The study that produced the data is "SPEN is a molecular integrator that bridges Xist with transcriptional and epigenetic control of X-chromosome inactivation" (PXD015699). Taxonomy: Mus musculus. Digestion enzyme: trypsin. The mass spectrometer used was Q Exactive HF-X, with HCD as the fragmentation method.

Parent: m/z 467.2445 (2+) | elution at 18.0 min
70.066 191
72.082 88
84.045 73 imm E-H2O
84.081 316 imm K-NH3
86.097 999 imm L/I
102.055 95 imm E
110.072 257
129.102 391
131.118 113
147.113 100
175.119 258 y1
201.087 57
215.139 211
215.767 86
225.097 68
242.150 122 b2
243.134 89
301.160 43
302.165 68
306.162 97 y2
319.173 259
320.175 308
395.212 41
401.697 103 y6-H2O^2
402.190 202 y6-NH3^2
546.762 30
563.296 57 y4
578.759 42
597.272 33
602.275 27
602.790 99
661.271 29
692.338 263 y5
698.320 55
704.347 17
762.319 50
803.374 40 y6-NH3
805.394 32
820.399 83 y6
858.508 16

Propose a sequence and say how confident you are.
IQEEKMR (0.90); else LQEEMKR (0.05)
Different peptides fit this precursor.

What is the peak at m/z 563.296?
Peak at m/z 563.296, assigned y4: the last 4 residues (EKMR), charge 1+.

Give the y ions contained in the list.
y1, y2, y4, y5 and y6.

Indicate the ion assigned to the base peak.
The ion imm L/I accounts for m/z 86.097: the immonium ion of leucine or isoleucine.

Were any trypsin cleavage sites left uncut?
missed=1; after K5.